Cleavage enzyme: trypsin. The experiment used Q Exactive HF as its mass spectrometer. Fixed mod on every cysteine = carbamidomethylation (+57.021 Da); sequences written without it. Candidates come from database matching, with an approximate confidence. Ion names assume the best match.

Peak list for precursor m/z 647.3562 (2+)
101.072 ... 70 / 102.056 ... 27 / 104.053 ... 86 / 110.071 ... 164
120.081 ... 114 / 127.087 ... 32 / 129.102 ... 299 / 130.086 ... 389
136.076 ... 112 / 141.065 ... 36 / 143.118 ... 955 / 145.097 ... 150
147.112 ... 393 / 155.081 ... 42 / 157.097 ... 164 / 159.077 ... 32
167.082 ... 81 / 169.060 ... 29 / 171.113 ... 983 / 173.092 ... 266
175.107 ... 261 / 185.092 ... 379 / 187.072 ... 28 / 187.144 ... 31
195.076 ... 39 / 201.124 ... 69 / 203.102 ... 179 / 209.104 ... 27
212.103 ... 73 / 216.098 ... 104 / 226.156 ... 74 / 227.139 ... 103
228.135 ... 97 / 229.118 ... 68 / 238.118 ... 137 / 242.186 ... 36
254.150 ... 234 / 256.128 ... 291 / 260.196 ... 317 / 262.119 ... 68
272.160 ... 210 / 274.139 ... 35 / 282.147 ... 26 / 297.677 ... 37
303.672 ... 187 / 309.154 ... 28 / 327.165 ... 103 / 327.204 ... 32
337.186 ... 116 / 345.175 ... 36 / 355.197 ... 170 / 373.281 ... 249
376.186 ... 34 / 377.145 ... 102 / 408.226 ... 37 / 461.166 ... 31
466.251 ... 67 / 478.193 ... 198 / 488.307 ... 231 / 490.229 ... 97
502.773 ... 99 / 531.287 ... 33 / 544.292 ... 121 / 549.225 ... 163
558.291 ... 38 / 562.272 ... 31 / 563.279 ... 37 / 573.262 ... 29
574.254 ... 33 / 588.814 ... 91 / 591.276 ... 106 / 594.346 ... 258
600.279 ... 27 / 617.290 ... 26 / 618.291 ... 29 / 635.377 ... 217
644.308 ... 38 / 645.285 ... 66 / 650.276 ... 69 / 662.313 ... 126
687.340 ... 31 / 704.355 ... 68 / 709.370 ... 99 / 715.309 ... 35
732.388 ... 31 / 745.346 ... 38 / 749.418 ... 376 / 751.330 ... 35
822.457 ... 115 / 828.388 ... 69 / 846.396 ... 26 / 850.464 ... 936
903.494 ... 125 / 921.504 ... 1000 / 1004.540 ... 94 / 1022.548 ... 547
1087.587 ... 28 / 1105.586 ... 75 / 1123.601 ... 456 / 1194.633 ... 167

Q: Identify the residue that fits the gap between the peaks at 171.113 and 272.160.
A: Gap of 101.047 observed, consistent with residue mass 101.048 for threonine (T).

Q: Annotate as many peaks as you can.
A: 120.081 (F immonium), 129.102 (y1-H2O), 130.086 (y1-NH3), 143.118 (a2), 145.097 (int AT-CO), 147.112 (y1), 155.081 (int AT-H2O), 171.113 (b2), 173.092 (int AT), 175.107 (int TT-CO), 185.092 (int TT-H2O), 201.124 (int DI-CO), 203.102 (int TT), 216.098 (int TN), 229.118 (int DI), 242.186 (y2-H2O), 254.150 (b3-H2O), 256.128 (int ATT-H2O), 260.196 (y2), 262.119 (int NF), 272.160 (b3), 274.139 (int ATT), 345.175 (int ATTA), 355.197 (b4-H2O), 373.281 (y3), 376.186 (int FDI), 377.145 (int NFD), 478.193 (int TNFD), 488.307 (y4), 490.229 (int NFDI), 502.773 (y9-H2O++), 588.814 (y11-H2O++), 635.377 (y5), 732.388 (y6-NH3), 749.418 (y6), 850.464 (y7), 903.494 (y8-H2O), 921.504 (y8), 1004.540 (y9-H2O), 1022.548 (y9), 1105.586 (y10-H2O), 1123.601 (y10), 1194.633 (y11)

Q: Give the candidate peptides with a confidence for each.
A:
* VATTATNFDILK - 99%

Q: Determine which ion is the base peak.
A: The peak at m/z 921.504 is the ion y8, which here means the last 8 residues (ATNFDILK), charge 1+.

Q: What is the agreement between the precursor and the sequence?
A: That is an error of +0.2 ppm, since the calculated m/z is 647.3561.

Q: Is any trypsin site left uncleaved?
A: No, none.

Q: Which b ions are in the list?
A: b2 and b3.